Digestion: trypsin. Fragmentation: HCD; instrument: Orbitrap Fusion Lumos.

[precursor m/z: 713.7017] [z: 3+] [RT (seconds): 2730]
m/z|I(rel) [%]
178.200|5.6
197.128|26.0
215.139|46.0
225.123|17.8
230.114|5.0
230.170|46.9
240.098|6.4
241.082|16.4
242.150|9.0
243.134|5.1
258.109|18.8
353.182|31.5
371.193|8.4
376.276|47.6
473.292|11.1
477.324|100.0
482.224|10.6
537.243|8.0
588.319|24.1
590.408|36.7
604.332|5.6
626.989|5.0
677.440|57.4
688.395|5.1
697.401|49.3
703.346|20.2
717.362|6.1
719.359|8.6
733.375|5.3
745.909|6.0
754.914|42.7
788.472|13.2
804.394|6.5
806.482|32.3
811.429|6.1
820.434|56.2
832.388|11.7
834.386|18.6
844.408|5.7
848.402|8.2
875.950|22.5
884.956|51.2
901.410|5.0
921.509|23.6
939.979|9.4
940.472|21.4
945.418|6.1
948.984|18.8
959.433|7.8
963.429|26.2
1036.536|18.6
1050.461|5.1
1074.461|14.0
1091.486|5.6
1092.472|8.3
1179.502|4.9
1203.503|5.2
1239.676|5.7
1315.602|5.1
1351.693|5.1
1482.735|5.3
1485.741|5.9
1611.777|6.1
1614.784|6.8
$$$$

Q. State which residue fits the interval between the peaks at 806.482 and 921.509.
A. The difference is 115.027, which corresponds to aspartate (D), residue mass 115.027.

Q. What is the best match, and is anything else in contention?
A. ELQEMDK[+229.1629]DDESLTK[+229.1629] 99%

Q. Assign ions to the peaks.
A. 215.14 = a2, 225.12 = b2-H2O, 230.11 = internal QE-CO, 230.17 = cleaved tag, 240.10 = internal QE-H2O, 242.15 = internal LQ, 243.13 = b2, 258.11 = internal QE, 353.18 = b3-H2O, 371.19 = b3, 376.28 = y1, 473.29 = internal DK[+229.1629], 477.32 = y2, 482.22 = b4-H2O, 588.32 = internal DK[+229.1629]D, 590.41 = y3, 604.33 = internal MDK[+229.1629], 677.44 = y4, 688.40 = y8-H2O(2+), 697.40 = y8(2+), 703.35 = internal DK[+229.1629]DD, 717.36 = internal K[+229.1629]DDE, 719.36 = internal MDK[+229.1629]D, 733.38 = internal EMDK[+229.1629], 745.91 = y9-H2O(2+), 754.91 = y9(2+), 788.47 = y5-H2O, 806.48 = y5, 811.43 = y10-H2O(2+), 820.43 = y10(2+), 875.95 = y11-H2O(2+), 884.96 = y11(2+), 921.51 = y6, 939.98 = y12-H2O(2+), 940.47 = y12-NH3(2+), 948.98 = y12(2+), 1036.54 = y7, 1315.60 = b9-H2O

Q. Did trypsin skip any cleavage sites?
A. Number missed: 1, directly after K7.

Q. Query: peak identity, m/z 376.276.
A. m/z 376.276: y1, the last residue (K), charge 1+.

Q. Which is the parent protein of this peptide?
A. Rho GDP-dissociation inhibitor 2 (Arhgdib, Q61599), residues 33 to 46.

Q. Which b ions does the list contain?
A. b2 and b3.